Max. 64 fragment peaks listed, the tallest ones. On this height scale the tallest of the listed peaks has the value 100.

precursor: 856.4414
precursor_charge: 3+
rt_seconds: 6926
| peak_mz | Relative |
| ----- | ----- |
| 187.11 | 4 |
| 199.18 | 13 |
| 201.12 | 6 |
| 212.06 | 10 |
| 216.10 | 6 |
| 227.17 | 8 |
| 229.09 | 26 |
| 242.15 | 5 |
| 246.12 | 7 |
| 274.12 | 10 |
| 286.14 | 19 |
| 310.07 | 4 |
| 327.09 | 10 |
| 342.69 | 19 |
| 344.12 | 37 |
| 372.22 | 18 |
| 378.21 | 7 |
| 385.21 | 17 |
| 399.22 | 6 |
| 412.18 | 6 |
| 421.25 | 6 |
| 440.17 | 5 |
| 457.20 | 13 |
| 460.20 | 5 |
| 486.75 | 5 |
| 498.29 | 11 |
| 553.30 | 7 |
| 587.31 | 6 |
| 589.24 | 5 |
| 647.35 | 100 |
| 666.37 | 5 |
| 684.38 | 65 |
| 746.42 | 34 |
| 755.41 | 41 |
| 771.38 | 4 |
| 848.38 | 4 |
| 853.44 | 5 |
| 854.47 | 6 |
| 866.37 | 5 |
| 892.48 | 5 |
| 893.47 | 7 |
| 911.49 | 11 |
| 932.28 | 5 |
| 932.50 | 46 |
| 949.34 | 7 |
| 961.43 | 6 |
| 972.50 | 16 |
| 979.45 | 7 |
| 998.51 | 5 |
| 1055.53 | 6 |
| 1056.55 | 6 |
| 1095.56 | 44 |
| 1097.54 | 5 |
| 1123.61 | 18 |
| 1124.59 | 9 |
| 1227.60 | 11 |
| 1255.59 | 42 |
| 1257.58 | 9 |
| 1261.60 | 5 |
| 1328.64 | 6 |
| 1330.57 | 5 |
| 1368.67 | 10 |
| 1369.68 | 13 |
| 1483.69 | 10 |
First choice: ADVVLWSVLQQTGDGSGVAPANVQR (confidence 0.90)
Modifications: none
Formula: C111H179N33O37
Calculated monoisotopic mass: 2566.3140 Da
Explained intensity: 26%
Backbone bonds with an ion: 13 of 24
Protein: Aminoacyl tRNA synthase complex-interacting multifunctional protein 2 (AIMP2, Q9WVM7)
Taxon: Cricetulus griseus
Precursor neutral mass: 2566.302 Da
Peptide ends: one end was not made by the enzyme
Order taken from the database: A1-V3, V8-Q11, G13-G15, A21-R25
Peak assignments: 286.14 = b3, 342.69 = y6++, 378.21 = y7++, 385.21 = b4, 498.29 = b5, 587.31 = y5, 666.37 = b6-H2O, 684.38 = b6, 755.41 = y7, 771.38 = b7, 854.47 = y8, 911.49 = y9, 998.51 = y10, 1227.60 = y13, 1328.64 = y14

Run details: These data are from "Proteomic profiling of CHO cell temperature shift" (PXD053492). The biological source of the sample is Cricetulus griseus. Sample conditions: strain: CHO-K1 (monoclonal antibody producing); material: cells; medium: SFM-II; treatment: temperature shift to 31 °C. The peptides come from proteins digested with trypsin. Tandem mass spectra were obtained on Orbitrap Eclipse by means of HCD fragmentation.